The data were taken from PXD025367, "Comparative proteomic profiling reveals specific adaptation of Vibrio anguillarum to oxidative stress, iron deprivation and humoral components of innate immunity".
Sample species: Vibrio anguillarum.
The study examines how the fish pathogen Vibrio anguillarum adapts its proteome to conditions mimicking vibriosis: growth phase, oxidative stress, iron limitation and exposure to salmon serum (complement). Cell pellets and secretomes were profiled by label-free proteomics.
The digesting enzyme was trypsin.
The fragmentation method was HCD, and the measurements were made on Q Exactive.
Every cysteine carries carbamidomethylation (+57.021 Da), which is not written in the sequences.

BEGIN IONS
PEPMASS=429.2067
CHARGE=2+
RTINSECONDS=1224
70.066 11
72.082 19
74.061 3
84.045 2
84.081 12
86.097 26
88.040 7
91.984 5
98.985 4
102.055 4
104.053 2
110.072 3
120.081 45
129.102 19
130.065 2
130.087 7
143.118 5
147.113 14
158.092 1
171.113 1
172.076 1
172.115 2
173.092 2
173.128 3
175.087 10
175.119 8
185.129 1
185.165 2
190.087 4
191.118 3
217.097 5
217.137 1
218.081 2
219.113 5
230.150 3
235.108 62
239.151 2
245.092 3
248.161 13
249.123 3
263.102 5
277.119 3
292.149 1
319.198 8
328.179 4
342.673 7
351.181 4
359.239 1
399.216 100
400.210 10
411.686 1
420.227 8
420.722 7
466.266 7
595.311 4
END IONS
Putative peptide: DFEFATK [very high, 99%]
Cleavages seen: 5 of 6
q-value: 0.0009
Source protein: Leucine--tRNA ligase (leuS, A0ABR9YZ81)
Neutral mass: 856.399 Da
Order not fixed by the main ion series: D1-F2
Assignments: a(2) 235.108, imm. F 120.081, y(1)-H2O 129.102, y(1) 147.113, y(2) 248.161, imm. K-NH3 84.081, y(3) 319.198, a(1) 88.040, y(4) 466.266, y(1)-NH3 130.087, b(2) 263.102, imm. E 102.055, y(5) 595.311, b(2)-H2O 245.092, imm. T 74.061, y(2)-H2O 230.150, imm. E-H2O 84.045